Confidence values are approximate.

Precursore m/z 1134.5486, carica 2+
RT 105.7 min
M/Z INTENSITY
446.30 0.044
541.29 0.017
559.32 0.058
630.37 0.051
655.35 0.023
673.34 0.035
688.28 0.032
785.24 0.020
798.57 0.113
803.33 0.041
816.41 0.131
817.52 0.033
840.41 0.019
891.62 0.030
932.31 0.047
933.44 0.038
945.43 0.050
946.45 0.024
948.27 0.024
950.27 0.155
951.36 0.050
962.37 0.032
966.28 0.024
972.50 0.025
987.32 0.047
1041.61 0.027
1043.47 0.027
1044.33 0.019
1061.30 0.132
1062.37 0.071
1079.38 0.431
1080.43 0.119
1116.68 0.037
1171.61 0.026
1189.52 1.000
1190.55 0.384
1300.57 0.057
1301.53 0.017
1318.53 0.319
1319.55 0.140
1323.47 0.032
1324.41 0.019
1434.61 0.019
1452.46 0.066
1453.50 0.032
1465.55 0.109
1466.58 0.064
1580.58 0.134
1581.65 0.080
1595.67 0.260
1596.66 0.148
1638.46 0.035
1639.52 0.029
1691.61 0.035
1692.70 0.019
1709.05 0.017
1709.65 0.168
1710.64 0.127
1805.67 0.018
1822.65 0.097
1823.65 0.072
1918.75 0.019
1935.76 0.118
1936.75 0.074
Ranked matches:
1. VSQMIEDFEPFEGEALLDAK 90%
Elemental formula: C101H154N22O35S; Precursor error: +7.0 ppm; Share of listed intensity explained: 74%; Stretches of unproven order: V1-S2, Q3-E6, P10-F11, G13-E14, A15-L17, D18-K20
Ion assignments:
630.37,y6
688.28,b6
785.24,b7-H2O
803.33,b7
816.41,y8
817.52,y8 M+1
932.31,b8-H2O
945.43,y9
946.45,y9 M+1
950.27,b8
951.36,b8 M+1
1041.61,y18 2+
1061.30,b9-H2O
1079.38,b9
1080.43,b9 M+1
1171.61,y11-H2O
1189.52,y11
1190.55,y11 M+1
1300.57,y12-H2O
1318.53,y12
1319.55,y12 M+1
1323.47,b11
1324.41,b11 M+1
1452.46,b12
1453.50,b12 M+1
1465.55,y13
1466.58,y13 M+1
1580.58,y14
1581.65,y14 M+1
1638.46,b14
1639.52,b14 M+1
1709.65,y15 or b15
1822.65,b16 or y16
1918.75,b17-NH3
1935.76,b17

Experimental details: Species: Lathyrus oleraceus. The sample: strain: k-3358 (low responsive); material: root; treatment: Rhizobium leguminosarum bv. viciae RCAM 1026 + arbuscular mycorrhizal fungi; time: 4 weeks growth; medium: non-sterile soil. Proteolytic enzyme: trypsin. The spectra come from LTQ Orbitrap, and fragmentation was by CID. Fragment tolerance: 0.5 m/z.